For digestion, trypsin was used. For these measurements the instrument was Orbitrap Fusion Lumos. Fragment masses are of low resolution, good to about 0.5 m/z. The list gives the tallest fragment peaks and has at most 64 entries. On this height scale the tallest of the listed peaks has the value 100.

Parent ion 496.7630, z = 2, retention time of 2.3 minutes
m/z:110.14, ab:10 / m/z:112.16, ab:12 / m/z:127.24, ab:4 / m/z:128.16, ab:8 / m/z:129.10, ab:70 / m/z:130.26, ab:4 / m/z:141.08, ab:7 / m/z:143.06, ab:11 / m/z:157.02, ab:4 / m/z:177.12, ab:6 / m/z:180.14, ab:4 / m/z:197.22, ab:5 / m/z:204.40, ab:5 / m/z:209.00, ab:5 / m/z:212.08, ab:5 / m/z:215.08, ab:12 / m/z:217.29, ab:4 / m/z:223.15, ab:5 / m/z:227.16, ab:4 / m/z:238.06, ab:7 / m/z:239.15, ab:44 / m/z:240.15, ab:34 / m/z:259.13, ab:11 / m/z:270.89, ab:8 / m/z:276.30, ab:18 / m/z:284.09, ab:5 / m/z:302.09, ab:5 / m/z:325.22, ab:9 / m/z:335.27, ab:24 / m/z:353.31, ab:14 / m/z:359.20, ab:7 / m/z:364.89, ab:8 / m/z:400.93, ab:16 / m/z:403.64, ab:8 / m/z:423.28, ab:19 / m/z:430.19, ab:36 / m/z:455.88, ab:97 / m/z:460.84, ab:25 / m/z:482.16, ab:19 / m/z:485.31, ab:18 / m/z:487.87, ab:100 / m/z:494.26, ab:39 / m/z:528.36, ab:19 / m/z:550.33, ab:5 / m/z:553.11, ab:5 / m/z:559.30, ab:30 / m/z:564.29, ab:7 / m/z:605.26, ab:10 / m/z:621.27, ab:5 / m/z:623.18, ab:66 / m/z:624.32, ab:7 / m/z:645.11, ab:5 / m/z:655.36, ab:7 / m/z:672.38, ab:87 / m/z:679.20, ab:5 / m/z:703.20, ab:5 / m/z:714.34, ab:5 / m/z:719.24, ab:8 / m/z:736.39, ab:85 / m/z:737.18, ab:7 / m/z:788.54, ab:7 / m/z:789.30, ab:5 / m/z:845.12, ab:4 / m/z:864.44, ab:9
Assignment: QKLEAM[Oxidation]TR
Confidence in the match: secure
Elemental formula: C40H73N13O14S; Theoretical neutral mass: 991.5121 Da; Bond coverage: 6 of 7
Peak annotations: 239.15 (b2-H2O), 259.13 (y2-NH3), 276.30 (y2), 353.31 (b3-NH3), 423.28 (y3), 482.16 (b4-NH3), 487.87 (prec-H2O 2+), 494.26 (y4), 605.26 (y5-H2O), 623.18 (y5), 624.32 (y5 13C), 736.39 (y6), 864.44 (y7)